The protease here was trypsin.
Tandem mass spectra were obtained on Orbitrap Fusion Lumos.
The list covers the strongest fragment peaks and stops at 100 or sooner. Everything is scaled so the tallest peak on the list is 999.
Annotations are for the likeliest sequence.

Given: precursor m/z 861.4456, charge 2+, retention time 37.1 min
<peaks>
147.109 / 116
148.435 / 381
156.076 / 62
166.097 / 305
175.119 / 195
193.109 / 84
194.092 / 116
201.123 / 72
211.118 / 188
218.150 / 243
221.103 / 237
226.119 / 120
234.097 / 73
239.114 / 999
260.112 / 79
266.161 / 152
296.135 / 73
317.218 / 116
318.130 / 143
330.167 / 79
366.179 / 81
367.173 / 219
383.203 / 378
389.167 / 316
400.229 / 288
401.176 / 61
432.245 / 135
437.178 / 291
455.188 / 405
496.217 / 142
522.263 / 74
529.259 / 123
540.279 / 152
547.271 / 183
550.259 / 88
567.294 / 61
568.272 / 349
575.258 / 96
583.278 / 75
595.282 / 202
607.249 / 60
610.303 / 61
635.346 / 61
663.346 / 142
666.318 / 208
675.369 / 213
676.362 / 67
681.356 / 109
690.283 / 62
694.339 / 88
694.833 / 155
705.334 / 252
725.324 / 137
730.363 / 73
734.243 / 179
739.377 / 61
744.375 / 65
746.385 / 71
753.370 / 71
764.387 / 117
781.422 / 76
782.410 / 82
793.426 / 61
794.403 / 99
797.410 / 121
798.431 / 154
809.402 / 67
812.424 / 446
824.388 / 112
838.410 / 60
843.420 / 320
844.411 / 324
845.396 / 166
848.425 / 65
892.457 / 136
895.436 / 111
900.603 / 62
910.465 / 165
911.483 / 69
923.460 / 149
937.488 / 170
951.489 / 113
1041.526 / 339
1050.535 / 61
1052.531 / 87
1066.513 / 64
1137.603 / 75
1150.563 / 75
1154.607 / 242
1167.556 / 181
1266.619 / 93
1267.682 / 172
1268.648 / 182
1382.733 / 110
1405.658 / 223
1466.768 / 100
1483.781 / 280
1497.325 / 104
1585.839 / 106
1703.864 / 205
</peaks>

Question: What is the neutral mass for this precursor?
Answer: Neutral mass: 1720.877 Da; formula: (m/z − 1.00728) × 2.

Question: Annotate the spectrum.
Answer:
m/z 201.123: y2-NH3
m/z 211.118: a2
m/z 218.150: y2
m/z 221.103: b2-H2O
m/z 239.114: b2
m/z 266.161: internal HK
m/z 317.218: y3
m/z 318.130: internal TTD
m/z 330.167: internal TDL
m/z 367.173: internal TQH
m/z 432.245: y4
m/z 437.178: b4-H2O
m/z 455.188: b4
m/z 496.217: internal HKDD
m/z 529.259: y5-H2O
m/z 540.279: a5
m/z 547.271: y5
m/z 550.259: b5-H2O
m/z 568.272: b5
m/z 663.346: b6-H2O
m/z 675.369: y6
m/z 681.356: b6
m/z 694.339: b12-H2O++
m/z 694.833: b12-NH3++
m/z 764.387: b7-H2O
m/z 782.410: b7
m/z 794.403: y7-H2O
m/z 812.424: y7
m/z 892.457: b8-H2O
m/z 910.465: b8
m/z 923.460: y8-NH3
m/z 1041.526: y9
m/z 1137.603: y10-NH3
m/z 1154.607: y10
m/z 1267.682: y11
m/z 1382.733: y12
m/z 1405.658: b12
m/z 1466.768: y13-NH3
m/z 1483.781: y13

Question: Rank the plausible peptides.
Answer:
#1 HTTDLLTQHKDDVAK (confidence 0.99)

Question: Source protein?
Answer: AAA+ ATPase domain-containing protein (g.14265, A0A1B6FTN4, Cuerna arida), residues 417 to 431.

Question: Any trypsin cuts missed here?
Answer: Cleavage was missed after K10, for a total of 1.